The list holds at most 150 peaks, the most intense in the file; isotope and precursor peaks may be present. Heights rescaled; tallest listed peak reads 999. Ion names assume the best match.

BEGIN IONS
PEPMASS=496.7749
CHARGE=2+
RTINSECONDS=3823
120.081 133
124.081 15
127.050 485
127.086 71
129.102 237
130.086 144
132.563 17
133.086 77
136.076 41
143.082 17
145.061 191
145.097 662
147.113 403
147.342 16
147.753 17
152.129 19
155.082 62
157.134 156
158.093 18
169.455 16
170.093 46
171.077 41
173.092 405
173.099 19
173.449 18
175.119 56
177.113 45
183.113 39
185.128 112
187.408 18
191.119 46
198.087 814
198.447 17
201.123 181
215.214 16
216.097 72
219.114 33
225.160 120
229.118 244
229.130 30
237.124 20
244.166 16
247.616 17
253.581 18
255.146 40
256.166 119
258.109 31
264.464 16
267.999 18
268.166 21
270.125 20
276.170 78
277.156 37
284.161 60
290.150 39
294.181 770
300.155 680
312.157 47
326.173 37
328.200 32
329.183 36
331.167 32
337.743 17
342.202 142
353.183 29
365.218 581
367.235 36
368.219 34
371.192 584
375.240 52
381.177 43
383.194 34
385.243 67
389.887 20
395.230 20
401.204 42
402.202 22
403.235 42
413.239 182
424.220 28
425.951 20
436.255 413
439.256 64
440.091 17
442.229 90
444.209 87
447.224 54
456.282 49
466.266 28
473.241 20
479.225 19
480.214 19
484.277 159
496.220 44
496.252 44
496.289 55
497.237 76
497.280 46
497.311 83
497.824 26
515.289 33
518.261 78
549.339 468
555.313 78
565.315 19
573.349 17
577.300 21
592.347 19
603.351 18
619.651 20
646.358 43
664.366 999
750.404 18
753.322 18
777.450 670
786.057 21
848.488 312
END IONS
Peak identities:
imm. F 120.08
y1-H2O 129.10
y1-NH3 130.09
AA internal 143.08
b1 145.06
y1 147.11
AL-CO internal 157.13
AL internal 185.13
AF-CO internal 191.12
b2-H2O 198.09
LD-CO internal 201.12
b2 216.10
AF internal 219.11
LD internal 229.12
LAA internal 256.17
y2-H2O 276.17
y2-NH3 277.16
AAF internal 290.15
y2 294.18
ALD internal 300.16
b3 329.18
LDL internal 342.20
y3 365.22
DLAA internal 371.19
LAAF internal 403.24
ALDL internal 413.24
y4 436.26
b4 444.21
y5 549.34
y6-H2O 646.36
y6 664.37
y7 777.45
y8 848.49
Putative IDs: {"[+43.0058]-TALDLAAFK": "very high"}
Elemental formula: C45H73N11O14; Calculated monoisotopic mass: 991.5338 Da; Error: +1.4 ppm; Observed mass: 991.535 Da; Residues the ladder does not order: none

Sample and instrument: Source species: Homo sapiens. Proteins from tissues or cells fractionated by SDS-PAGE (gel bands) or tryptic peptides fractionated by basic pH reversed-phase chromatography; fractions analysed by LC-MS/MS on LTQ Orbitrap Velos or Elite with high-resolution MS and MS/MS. Sample details: clinical group: histologically normal; time: adult; material: CD4+ T cells; extract: basic reversed-phase peptide fractionation; method: basic reversed-phase fractionation, LTQ Orbitrap Elite; fraction: 22. Proteins were proteolysed with trypsin. Fragmentation | HCD.